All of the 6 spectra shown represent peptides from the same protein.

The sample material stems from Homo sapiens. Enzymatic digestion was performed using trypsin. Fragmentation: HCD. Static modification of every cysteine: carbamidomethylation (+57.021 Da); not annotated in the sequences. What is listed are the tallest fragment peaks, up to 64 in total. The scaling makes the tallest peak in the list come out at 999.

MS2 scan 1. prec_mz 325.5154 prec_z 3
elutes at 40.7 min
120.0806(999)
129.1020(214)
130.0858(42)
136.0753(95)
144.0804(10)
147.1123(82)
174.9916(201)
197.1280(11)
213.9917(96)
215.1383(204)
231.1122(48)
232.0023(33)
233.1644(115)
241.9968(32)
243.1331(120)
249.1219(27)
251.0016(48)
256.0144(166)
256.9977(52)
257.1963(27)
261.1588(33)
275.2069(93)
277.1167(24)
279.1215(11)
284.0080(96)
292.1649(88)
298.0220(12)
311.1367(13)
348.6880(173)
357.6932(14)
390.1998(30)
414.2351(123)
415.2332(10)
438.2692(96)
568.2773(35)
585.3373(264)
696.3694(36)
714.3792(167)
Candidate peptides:
  FLEFYKK (almost certain)
Labelled peaks: F immonium at 120.0806, y1-H2O at 129.1020, y1-NH3 at 130.0858, Y immonium at 136.0753, y1 at 147.1123, int(LE-CO) at 215.1383, a2 at 233.1644, int(LE) at 243.1331, int(EF-CO) at 249.1219, y2-H2O at 257.1963, b2 at 261.1588, y2 at 275.2069, int(EF) at 277.1167, int(YK) at 292.1649, int(FY) at 311.1367, y5-H2O^2 at 348.6880, y5^2 at 357.6932, b3 at 390.1998, y6^2 at 414.2351, y3 at 438.2692, int(EFYK) at 568.2773, y4 at 585.3373, y5-H2O at 696.3694, y5 at 714.3792

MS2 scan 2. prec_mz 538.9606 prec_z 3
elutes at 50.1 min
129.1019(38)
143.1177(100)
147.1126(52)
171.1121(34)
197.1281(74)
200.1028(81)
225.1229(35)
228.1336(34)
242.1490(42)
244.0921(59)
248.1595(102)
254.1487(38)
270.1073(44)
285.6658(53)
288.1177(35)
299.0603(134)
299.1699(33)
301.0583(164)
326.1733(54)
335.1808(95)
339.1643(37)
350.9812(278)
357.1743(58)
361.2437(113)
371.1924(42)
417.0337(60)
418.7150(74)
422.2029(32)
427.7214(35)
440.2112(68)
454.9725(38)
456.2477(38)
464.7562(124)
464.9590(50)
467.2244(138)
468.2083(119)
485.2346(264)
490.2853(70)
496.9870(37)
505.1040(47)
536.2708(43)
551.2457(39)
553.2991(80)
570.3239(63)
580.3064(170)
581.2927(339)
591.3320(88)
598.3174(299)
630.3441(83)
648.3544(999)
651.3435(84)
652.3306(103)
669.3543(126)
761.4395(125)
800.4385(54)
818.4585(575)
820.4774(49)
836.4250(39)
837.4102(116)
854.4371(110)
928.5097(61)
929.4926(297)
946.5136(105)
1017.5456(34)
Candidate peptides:
  QLENIAQGIGTELTK (almost certain)
Labelled peaks: y1-H2O at 129.1019, int(GI-CO) at 143.1177, y1 at 147.1126, int(GI) at 171.1121, int(AQ) at 200.1028, b2-NH3 at 225.1229, int(NI) at 228.1336, b2 at 242.1490, int(EN) at 244.0921, y2 at 248.1595, int(GTE-H2O) at 270.1073, int(GTE) at 288.1177, int(NIA) at 299.1699, int(LEN-H2O) at 339.1643, int(LEN) at 357.1743, y3 at 361.2437, b3 at 371.1924, y9-H2O^2 at 464.7562, b4-H2O at 467.2244, b4-NH3 at 468.2083, b4 at 485.2346, y4 at 490.2853, a5 at 570.3239, b5-H2O at 580.3064, b5-NH3 at 581.2927, y5 at 591.3320, b5 at 598.3174, y6-H2O at 630.3441, y6 at 648.3544, b6-H2O at 651.3435, b6-NH3 at 652.3306, b6 at 669.3543, y7 at 761.4395, y8 at 818.4585, b8-H2O at 836.4250, b8-NH3 at 837.4102, b8 at 854.4371, y9-H2O at 928.5097, y9-NH3 at 929.4926, y9 at 946.5136, y10 at 1017.5456

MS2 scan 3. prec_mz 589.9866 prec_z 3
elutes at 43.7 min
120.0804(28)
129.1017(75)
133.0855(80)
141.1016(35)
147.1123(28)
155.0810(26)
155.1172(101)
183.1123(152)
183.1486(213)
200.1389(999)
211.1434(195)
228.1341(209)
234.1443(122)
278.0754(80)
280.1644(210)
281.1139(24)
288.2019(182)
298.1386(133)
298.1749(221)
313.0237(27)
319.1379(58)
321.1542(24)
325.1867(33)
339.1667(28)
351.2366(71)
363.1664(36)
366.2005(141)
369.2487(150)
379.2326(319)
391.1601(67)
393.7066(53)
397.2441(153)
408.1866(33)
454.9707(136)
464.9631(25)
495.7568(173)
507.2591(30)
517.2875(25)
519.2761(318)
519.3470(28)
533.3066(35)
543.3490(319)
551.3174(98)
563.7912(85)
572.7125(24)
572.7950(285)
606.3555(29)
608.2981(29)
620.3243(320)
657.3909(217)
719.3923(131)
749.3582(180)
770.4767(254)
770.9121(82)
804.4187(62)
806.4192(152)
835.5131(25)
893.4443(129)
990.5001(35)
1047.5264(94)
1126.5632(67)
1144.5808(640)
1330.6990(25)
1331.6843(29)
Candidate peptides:
  NIPISVPGPSSVTPSTSK (almost certain)
Labelled peaks: y1-H2O at 129.1017, y1 at 147.1123, int(PG) at 155.0810, int(IP-CO) at 183.1486, a2 at 200.1389, int(IP) at 211.1434, b2 at 228.1341, y2 at 234.1443, int(PIS-H2O) at 280.1644, int(PIS) at 298.1749, b3 at 325.1867, int(PGPS) at 339.1667, int(PISV) at 397.2441, y10^2 at 495.7568, y5 at 519.2761, int(PISVPG) at 551.3174, y12-H2O^2 at 563.7912, y12^2 at 572.7950, b6-H2O at 606.3555, y6 at 620.3243, y7 at 719.3923, y16^2 at 770.9121, y8 at 806.4192, y10 at 990.5001, y11 at 1047.5264, y12-H2O at 1126.5632, y12 at 1144.5808

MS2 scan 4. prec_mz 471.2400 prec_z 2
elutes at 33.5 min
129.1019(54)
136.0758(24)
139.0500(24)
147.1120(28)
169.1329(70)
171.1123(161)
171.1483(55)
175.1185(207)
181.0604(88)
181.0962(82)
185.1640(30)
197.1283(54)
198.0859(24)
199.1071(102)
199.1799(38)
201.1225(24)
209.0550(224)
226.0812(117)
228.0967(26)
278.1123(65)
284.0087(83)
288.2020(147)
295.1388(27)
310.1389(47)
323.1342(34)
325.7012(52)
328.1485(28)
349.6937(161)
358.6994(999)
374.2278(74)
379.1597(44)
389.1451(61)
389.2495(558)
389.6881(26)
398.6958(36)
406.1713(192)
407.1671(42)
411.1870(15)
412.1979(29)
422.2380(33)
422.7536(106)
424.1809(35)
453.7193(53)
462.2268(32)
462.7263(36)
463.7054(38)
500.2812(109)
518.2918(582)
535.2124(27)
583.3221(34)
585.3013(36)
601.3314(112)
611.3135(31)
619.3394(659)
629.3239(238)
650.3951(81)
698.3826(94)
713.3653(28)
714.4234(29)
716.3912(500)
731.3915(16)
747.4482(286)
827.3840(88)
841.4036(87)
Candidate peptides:
  [-17.0265]-QNPTETLR (highly likely)
Labelled peaks: int(PT-CO) at 171.1123, y1 at 175.1185, int(PT-H2O) at 181.0962, a2 at 198.0859, int(PT) at 199.1071, b2-NH3 at 209.0550, b2 at 226.0812, y2 at 288.2020, a3 at 295.1388, int(PTE-H2O) at 310.1389, b3 at 323.1342, int(PTE) at 328.1485, y6-H2O^2 at 349.6937, y6^2 at 358.6994, y3 at 389.2495, b4-H2O at 406.1713, b4 at 424.1809, precursor-H2O^2 at 462.2268, precursor-NH3^2 at 462.7263, y4-H2O at 500.2812, y4 at 518.2918, b5-H2O at 535.2124, y5-H2O at 601.3314, y5 at 619.3394, y6-H2O at 698.3826, y6 at 716.3912

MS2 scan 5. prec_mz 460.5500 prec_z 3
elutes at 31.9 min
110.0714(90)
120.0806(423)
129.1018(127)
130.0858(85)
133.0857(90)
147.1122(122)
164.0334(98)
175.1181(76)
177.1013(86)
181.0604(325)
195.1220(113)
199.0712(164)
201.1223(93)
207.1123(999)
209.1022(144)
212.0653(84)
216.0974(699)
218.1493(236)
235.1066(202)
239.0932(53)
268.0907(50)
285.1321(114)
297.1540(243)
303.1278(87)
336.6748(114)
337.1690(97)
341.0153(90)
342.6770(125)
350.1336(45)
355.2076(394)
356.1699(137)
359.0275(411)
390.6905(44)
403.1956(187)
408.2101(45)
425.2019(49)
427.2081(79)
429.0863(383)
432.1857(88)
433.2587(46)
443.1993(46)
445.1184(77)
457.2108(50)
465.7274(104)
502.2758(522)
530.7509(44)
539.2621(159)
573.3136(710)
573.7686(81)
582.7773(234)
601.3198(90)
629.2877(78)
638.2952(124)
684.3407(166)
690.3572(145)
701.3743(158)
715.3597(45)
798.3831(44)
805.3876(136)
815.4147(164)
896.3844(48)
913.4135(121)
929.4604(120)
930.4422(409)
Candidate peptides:
  SQSFN[+0.9840]NQAFHAK (almost certain)
Labelled peaks: H immonium at 110.0714, F immonium at 120.0806, y1-H2O at 129.1018, y1-NH3 at 130.0858, y1 at 147.1122, b2-NH3 at 199.0712, y2-NH3 at 201.1223, int(SF-CO) at 207.1123, int(HA) at 209.1022, b2 at 216.0974, y2 at 218.1493, int(SF) at 235.1066, int(FH) at 285.1321, b3 at 303.1278, y6-NH3^2 at 342.6770, int(SFN[+0.9840]) at 350.1336, y3 at 355.2076, int(AFH) at 356.1699, y7^2 at 408.2101, int(AFHA) at 427.2081, b4-H2O at 432.1857, y8-NH3^2 at 457.2108, y8^2 at 465.7274, y4 at 502.2758, y9-NH3^2 at 530.7509, y9^2 at 539.2621, y5 at 573.3136, y10-H2O^2 at 573.7686, y10^2 at 582.7773, y11-NH3^2 at 638.2952, y6-NH3 at 684.3407, y6 at 701.3743, y7-NH3 at 798.3831, y7 at 815.4147, y8-NH3 at 913.4135, y8 at 930.4422

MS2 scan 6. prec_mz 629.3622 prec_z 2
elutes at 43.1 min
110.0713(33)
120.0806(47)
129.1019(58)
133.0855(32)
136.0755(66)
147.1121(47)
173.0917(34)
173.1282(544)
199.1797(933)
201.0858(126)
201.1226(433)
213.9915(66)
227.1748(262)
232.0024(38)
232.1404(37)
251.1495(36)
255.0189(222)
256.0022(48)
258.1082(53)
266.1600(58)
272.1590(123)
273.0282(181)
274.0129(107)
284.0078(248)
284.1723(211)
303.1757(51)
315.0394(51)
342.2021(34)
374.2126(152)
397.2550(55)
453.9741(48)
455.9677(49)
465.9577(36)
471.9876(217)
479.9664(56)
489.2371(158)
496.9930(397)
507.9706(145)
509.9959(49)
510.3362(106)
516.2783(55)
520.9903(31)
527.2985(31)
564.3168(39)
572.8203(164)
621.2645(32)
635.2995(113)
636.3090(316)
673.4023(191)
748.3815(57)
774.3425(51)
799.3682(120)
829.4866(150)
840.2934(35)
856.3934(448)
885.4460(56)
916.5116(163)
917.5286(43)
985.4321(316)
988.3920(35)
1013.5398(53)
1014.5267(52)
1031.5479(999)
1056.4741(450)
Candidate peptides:
  LLN[+0.9840]SGVYLIHK (almost certain)
Labelled peaks: H immonium at 110.0713, y1-H2O at 129.1019, Y immonium at 136.0755, y1 at 147.1121, a2 at 199.1797, b2 at 227.1748, y2-H2O at 266.1600, y2 at 284.1723, b3 at 342.2021, y3 at 397.2550, y4 at 510.3362, y9^2 at 516.2783, int(YLIH) at 527.2985, y10^2 at 572.8203, y5 at 673.4023, b7 at 748.3815, y7 at 829.4866, y8 at 916.5116, y9-H2O at 1013.5398, y9-NH3 at 1014.5267, y9 at 1031.5479

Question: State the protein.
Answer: Serine/threonine-protein phosphatase 4 regulatory subunit 4 (PPP4R4, Q6NUP7).

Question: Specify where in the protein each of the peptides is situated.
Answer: QNPTETLR (84-91), QLENIAQGIGTELTK (235-249), FLEFYKK (336-342), LLNSGVYLIHK (426-436), NIPISVPGPSSVTPSTSK (746-763), SQSFNNQAFHAK (773-784).

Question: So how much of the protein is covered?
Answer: 71 of the 873 residues, or 8%.